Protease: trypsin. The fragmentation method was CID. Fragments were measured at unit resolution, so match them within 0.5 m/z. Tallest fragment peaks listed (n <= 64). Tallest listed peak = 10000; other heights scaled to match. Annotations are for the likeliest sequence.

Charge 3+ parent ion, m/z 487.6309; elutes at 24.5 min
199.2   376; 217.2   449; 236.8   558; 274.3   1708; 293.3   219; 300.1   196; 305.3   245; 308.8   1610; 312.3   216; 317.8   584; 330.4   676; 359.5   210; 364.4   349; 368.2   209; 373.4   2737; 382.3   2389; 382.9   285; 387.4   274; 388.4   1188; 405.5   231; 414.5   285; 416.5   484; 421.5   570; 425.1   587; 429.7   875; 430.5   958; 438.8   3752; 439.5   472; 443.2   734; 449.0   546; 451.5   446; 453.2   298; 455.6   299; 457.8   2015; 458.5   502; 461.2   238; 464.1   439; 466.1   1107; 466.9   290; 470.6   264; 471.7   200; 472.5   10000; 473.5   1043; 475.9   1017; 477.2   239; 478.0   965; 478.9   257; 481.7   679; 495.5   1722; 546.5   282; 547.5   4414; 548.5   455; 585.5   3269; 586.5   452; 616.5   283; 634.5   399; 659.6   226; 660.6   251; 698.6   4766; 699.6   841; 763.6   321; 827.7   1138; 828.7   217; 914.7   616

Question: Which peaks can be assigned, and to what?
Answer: 274.3 [y2], 472.5 [y4], 585.5 [y5], 293.3 [y5++], 698.6 [y6], 827.7 [y7], 414.5 [y7++], 914.7 [y8], 457.8 [y8++], 547.5 [b2], 634.5 [b3], 317.8 [b3++], 763.6 [b4], 382.3 [b4++], 438.8 [b5++], 495.5 [b6++], 616.5 [b3-H2O], 473.5 [y4 isotope], 548.5 [b2 isotope], 586.5 [y5 isotope], 699.6 [y6 isotope], 828.7 [y7 isotope]

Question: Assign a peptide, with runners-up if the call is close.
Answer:
1. NK[TMTpro]SELLPTVR (confidence 0.98)

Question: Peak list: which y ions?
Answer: y2, y4, y5, y6, y7 and y8.